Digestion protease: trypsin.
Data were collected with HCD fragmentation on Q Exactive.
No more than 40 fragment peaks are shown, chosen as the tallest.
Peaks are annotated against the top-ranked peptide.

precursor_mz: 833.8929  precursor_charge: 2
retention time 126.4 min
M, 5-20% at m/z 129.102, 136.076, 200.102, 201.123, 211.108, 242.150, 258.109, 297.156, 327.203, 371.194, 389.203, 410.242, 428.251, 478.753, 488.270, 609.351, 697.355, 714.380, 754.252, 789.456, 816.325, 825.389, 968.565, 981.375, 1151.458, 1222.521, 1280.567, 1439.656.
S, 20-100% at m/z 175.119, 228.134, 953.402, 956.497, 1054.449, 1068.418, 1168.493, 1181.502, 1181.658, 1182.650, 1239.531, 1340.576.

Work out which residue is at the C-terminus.
That is arginine (R).

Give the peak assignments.
175.119 [y1] | 953.402 [y7] | 1054.449 [y8] | 1168.493 [y9] | 1239.531 [y10] | 1340.576 [y11] | 1439.656 [y12] | 228.134 [b2] | 327.203 [b3] | 428.251 [b4] | 714.380 [b7] | 1151.458 [y9-NH3] | 211.108 [b2-NH3] | 410.242 [b4-H2O] | 697.355 [b7-NH3] | 201.123 [int VT] | 136.076 [Imm-Y]

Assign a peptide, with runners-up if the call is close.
{"LNVTANTPEEMYER": 0.99}

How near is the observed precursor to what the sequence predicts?
Compared with the calculated m/z (833.8907), the error amounts to +2.6 ppm.

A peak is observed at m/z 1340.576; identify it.
The ion at m/z 1340.576 is y11, corresponding to the last 11 residues (TANTPEEMYER), charge 1+.